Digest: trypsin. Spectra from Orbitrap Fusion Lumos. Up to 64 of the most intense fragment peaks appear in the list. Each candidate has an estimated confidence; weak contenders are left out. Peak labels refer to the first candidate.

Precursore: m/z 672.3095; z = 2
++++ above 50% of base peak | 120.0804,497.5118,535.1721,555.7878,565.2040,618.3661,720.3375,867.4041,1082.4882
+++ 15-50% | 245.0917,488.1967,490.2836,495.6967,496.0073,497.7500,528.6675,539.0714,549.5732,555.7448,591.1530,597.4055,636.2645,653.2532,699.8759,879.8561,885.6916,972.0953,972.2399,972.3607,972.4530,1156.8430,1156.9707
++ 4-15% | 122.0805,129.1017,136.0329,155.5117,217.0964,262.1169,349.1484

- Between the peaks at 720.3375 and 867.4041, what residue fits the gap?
  With a residue mass of 147.0684, phenylalanine (F) matches the gap of 147.0666.

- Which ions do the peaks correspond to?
  490.2836 [y4], 720.3375 [y6], 867.4041 [y7], 1082.4882 [y9], 262.1169 [b2], 349.1484 [b3], 129.1017 [y1-H2O], 245.0917 [b2-NH3], 120.0804 [immonium F]

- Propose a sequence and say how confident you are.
  * FNSQFDDTLEK (confidence 99%)

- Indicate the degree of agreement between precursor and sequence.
  From the calculated m/z, 672.3093, an error of +0.3 ppm follows.